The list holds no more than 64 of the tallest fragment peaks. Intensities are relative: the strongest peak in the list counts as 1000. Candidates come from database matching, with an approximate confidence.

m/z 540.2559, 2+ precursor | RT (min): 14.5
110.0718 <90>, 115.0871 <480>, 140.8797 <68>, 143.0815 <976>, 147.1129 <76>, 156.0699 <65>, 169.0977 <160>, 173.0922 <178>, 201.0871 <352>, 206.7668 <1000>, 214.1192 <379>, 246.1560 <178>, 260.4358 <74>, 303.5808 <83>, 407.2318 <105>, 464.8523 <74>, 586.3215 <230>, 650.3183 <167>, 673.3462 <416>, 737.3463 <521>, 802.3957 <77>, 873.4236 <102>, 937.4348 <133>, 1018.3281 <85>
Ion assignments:
a2+ 115.0871
b2+ 143.0815
y1+ 147.1129
internal AE-CO 173.0922
internal AE 201.0871
b3+ 214.1192
y3+ 407.2318
y6-CH4SO+ 586.3215
y6+ 650.3183
y7+ 737.3463
y8-CH4SO+ 802.3957
y9+ 937.4348
Proposed peptides:
- AAAESGADM[Oxidation]IK [almost certain, 99%]
Monoisotopic mass: 1078.4965 Da; Error: +0.7 ppm; Matched intensity: 61%; Bond coverage: 6 of 10; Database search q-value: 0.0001; Order taken from the database: G6-D8, M9-I10

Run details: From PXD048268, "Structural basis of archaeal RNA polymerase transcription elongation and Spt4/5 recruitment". Origin (species): Pyrococcus furiosus. Sample details: material: His-tag affinity eluate from cell lysate; genotype: His-tagged rpoD (RNA polymerase subunit D); treatment: pulldown bait: His-tagged RNA polymerase; time: 12 hours growth; medium: half-strength SME with yeast extract, peptone, pyruvate; setting: 95 °C, anaerobic. The enzyme used for digestion was trypsin. Source instrument: Q Exactive HF.